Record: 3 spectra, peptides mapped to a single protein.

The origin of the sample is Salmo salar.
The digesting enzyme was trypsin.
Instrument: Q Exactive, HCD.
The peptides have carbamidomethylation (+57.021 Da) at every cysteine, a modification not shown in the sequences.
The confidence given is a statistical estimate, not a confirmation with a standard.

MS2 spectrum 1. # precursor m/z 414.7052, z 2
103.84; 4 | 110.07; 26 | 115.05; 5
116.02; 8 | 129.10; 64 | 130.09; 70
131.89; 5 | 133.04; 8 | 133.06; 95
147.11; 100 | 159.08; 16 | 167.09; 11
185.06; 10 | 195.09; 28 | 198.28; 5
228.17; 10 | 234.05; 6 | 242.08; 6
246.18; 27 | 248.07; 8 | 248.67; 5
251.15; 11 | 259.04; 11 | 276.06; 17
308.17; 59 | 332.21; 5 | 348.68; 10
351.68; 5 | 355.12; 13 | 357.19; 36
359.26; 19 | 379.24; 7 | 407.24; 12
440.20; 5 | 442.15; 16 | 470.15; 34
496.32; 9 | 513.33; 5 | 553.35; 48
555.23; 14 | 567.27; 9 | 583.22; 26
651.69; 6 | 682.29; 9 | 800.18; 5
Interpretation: DCGHLVK
P(correct): 99%
Lower-ranked matches: none close
Fragment annotation: Imm-H = 110.07; y1-H2O = 129.10; y1-NH3 = 130.09; Imm-C(cam) = 133.04; y1 = 147.11; internal GH-CO = 167.09; internal GH = 195.09; y2-H2O = 228.17; y2 = 246.18; a2 = 248.07; y4(2+) = 248.67; internal HL = 251.15; b2 = 276.06; internal GHL = 308.17; y6-NH3(2+) = 348.68; internal CGH = 355.12; y6(2+) = 357.19; y3 = 359.26; internal GHLV = 407.24; a4 = 442.15; b4 = 470.15; y4 = 496.32; y5 = 553.35; a5 = 555.23; b5 = 583.22; b6 = 682.29

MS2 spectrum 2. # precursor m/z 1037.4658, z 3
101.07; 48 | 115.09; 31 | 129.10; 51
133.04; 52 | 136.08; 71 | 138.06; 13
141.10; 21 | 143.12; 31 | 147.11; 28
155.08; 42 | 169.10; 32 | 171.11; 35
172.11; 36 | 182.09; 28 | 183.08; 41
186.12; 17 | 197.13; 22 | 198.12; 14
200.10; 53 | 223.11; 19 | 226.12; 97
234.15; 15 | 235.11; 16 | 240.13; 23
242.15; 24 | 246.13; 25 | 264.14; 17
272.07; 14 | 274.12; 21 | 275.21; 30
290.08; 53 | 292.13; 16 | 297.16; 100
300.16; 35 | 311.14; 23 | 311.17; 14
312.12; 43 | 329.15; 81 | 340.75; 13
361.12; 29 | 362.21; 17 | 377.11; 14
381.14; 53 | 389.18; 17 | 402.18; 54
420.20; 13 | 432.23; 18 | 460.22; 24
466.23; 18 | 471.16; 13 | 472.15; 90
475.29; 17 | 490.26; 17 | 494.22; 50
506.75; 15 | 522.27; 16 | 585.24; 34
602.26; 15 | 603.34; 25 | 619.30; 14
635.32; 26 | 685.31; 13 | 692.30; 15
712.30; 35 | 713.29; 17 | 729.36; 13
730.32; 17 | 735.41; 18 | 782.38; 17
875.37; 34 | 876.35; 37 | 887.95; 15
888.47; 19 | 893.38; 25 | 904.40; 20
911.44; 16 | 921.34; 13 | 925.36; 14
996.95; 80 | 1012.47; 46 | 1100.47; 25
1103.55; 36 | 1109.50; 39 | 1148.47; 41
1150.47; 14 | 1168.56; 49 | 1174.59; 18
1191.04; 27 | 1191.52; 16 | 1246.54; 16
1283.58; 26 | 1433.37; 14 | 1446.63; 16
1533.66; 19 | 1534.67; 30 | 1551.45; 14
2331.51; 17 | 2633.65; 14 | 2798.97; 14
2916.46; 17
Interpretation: QAECLQYPQPAQYSYDGVTEFCAEKK
P(correct): 99%
Lower-ranked matches: none close
Fragment annotation: a1 = 101.07; y1-H2O = 129.10; Imm-C(cam) = 133.04; Imm-Y = 136.08; internal PA-CO = 141.10; y1 = 147.11; internal PA = 169.10; a2 = 172.11; b2-H2O = 182.09; b2-NH3 = 183.08; internal PQ-CO = 198.12; b2 = 200.10; internal PQ = 226.12; internal LQ = 242.15; internal CL-CO = 246.13; internal QY-CO = 264.14; internal EC-H2O = 272.07; internal CL = 274.12; y2 = 275.21; internal EC = 290.08; internal QY = 292.13; internal QPA = 297.16; b3-H2O = 311.14; b3-NH3 = 312.12; b3 = 329.15; internal AEC = 361.12; internal QYP = 389.18; internal CLQ = 402.18; internal PAQY = 460.22; b4-H2O = 471.16; b4-NH3 = 472.15; y4 = 475.29; y8(2+) = 506.75; internal PQPAQ = 522.27; b5-NH3 = 585.24; b5 = 602.26; y5 = 635.32; b6-H2O = 712.30; b6-NH3 = 713.29; b6 = 730.32; y6 = 782.38; b7-H2O = 875.37; b7-NH3 = 876.35; b7 = 893.38; y15-NH3(2+) = 904.40; y7 = 911.44; y17(2+) = 996.95; y8 = 1012.47; b9-H2O = 1100.47; y19(2+) = 1109.50; y10 = 1168.56; y20(2+) = 1191.04; y21-NH3(2+) = 1246.54; y11 = 1283.58; y13 = 1533.66; y13 M+1 = 1534.67
Further peaks fit a co-eluting peptide: GLELTGSIQAGEGSAVLQQSK, 2+, precursor 1037.04. Ions: b2 = 171.11; y2 = 234.15; b3 = 300.16; y3 = 362.21; y4 = 490.26; y5 = 603.34

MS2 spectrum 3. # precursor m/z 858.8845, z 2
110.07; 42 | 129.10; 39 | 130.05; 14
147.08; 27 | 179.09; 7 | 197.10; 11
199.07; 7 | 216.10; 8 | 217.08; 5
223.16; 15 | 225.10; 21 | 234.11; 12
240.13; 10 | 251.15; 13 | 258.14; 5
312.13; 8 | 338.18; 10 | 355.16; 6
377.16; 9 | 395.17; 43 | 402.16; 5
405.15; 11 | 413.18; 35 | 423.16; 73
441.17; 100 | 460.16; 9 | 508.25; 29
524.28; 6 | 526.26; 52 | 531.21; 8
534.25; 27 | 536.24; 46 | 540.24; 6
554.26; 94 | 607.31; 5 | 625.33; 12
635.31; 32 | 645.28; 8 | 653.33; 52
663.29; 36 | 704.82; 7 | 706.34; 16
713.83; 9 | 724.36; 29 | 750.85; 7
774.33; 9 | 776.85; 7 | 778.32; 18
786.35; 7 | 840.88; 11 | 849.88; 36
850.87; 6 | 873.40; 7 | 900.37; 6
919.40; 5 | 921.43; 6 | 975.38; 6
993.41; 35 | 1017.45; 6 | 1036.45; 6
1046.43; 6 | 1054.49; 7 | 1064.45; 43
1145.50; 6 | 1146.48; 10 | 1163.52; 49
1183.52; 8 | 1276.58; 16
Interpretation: ESSHIVASQDEKDGSQ
P(correct): 99%
Lower-ranked matches: none close
Fragment annotation: Imm-H = 110.07; y1-NH3 = 130.05; y1 = 147.08; internal SH-CO = 197.10; b2-H2O = 199.07; y2-H2O = 216.10; b2 = 217.08; internal HI-CO = 223.16; internal SH = 225.10; y2 = 234.11; internal EK-H2O = 240.13; internal HI = 251.15; internal EK = 258.14; internal SSH = 312.13; internal SHI = 338.18; a4 = 413.18; b4-H2O = 423.16; b4 = 441.17; internal SQDE = 460.16; a5 = 526.26; y5 = 534.25; b5-H2O = 536.24; b5 = 554.26; a6 = 625.33; b6-H2O = 635.31; y6-H2O = 645.28; b6 = 653.33; y6 = 663.29; b13-H2O(2+) = 704.82; b7-H2O = 706.34; b13(2+) = 713.83; b7 = 724.36; y14(2+) = 750.85; b15-H2O(2+) = 776.85; y7 = 778.32; precursor-H2O(2+) = 849.88; b9-H2O = 921.43; y9 = 993.41; y10-H2O = 1046.43; b10 = 1054.49; y10 = 1064.45; y11-H2O = 1145.50; y11-NH3 = 1146.48; y11 = 1163.52; b11 = 1183.52

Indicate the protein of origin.
Saxitoxin and tetrodotoxin-binding protein 2 (LOC106604696, A0A1S3RTD1).

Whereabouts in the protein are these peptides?
DCGHLVK (24-30), QAECLQYPQPAQYSYDGVTEFCAEKK (162-187), ESSHIVASQDEKDGSQ (188-203).

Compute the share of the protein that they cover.
A total of 49 of 203 residues (24%).